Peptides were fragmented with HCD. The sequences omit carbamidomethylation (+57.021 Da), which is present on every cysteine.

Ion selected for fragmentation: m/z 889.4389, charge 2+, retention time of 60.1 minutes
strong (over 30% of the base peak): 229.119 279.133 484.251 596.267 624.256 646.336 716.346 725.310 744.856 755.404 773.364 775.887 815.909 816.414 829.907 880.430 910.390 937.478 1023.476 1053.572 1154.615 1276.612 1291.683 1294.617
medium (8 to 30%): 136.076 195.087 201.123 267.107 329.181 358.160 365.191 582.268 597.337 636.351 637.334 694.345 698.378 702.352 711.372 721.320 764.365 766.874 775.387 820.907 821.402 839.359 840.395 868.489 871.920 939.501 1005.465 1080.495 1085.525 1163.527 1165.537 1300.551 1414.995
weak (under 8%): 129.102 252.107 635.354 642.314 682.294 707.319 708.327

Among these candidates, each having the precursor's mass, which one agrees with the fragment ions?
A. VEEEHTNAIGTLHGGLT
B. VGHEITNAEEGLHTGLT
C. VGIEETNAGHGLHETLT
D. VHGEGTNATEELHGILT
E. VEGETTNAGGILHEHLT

VEEEHTNAIGTLHGGLT (A). Matched b and y ions: 23 for A, 7 for B, 2 for C, 2 for D and 4 for E.

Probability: 0.99
Matched peaks: 484.25 [y5] | 597.34 [y6] | 698.38 [y7] | 755.40 [y8] | 868.49 [y9] | 1053.57 [y11] | 1154.62 [y12] | 1291.68 [y13] | 646.34 [y13^2] | 775.39 [y15^2] | 229.12 [b2] | 358.16 [b3] | 624.26 [b5] | 725.31 [b6] | 839.36 [b7] | 910.39 [b8] | 1023.48 [b9] | 1080.50 [b10] | 1294.62 [b12] | 716.35 [b13^2] | 744.86 [b14^2] | 773.36 [b15^2] | 829.91 [b16^2] | 329.18 [y4-H2O] | 637.33 [y13-H2O^2] | 702.35 [y14-NH3^2] | 766.87 [y15-NH3^2] | 1005.47 [b9-H2O] | 1163.53 [b11-H2O] | 582.27 [b11-H2O^2] | 1276.61 [b12-H2O] | 764.37 [b15-H2O^2] | 820.91 [b16-H2O^2] | 821.40 [b16-NH3^2] | 201.12 [a2] | 596.27 [a5] | 880.43 [p-H2O^2] | 195.09 [internal HG] | 252.11 [internal HGG] | 267.11 [internal EH] | 365.19 [internal LHGG]